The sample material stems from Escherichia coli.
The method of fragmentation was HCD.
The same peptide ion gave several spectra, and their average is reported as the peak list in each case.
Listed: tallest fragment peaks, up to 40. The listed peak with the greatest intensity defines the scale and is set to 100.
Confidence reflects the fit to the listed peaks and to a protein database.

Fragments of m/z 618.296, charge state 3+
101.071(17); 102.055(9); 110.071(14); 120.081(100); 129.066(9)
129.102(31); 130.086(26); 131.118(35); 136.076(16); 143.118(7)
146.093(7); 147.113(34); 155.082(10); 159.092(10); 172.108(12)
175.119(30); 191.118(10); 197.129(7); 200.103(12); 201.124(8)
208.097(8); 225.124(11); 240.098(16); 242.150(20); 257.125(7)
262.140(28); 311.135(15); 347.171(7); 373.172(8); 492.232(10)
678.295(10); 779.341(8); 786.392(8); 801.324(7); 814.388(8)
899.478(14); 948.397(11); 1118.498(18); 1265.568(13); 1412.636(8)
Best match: IQQAFFGLFTGETEDK and a sodium ion in place of a proton (+21.982 Da), position not fixed by the fragments
Chance of being right: 0.99
Protein match: Branched-chain-amino-acid aminotransferase (ilvE, P0AB80)
Location: 285-300
Species: Escherichia coli
Interpreted peaks: 101.07 is imm Q; 102.06 is imm E; 120.08 is imm F; 129.10 is y1-H2O; 130.09 is y1-NH3; 147.11 is y1; 172.11 is internal-QA-CO; 200.10 is internal-QA; 225.12 is b2-NH3; 242.15 is b2; 257.13 is internal-QQ; 262.14 is y2; 347.17 is internal-QAF; 373.17 is y3-H2O; 492.23 is y4; 801.32 is y7; 948.40 is y8; 1118.50 is y10; 1265.57 is y11; 1412.64 is y12